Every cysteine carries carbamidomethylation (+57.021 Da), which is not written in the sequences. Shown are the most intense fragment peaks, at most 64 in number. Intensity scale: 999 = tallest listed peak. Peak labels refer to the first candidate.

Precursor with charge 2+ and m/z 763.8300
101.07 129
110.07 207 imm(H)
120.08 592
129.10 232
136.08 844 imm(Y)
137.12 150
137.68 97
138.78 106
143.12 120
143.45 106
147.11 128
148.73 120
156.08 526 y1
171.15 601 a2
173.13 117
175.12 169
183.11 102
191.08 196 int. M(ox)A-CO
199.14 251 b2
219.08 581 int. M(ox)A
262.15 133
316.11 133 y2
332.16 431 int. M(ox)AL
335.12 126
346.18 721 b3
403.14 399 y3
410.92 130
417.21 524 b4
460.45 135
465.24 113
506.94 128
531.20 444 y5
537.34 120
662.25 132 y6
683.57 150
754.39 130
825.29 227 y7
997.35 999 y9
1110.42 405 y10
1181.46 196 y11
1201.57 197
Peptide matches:
1. VVM(ox)ALGDYMGASCH [99%]
Molecular formula: C63H99N17O21S3
Precursor mass error: +6.0 ppm
Bond coverage: 10 of 13
Source protein: Eukaryotic initiation factor 4A-I (EIF4A1, P60842)
Measured neutral mass: 1525.645 Da
Order not shown by the fragments: G6-D7, G10-A11

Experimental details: Organism: Homo sapiens. Recorded for this sample: material: formalin-fixed paraffin-embedded tumor tissue; clinical group: diffuse large B-cell lymphoma; mixed: patient tumor and super-SILAC cell line standard; extract: tryptic peptides, strong anion exchange fractionation. Fragmentation | HCD.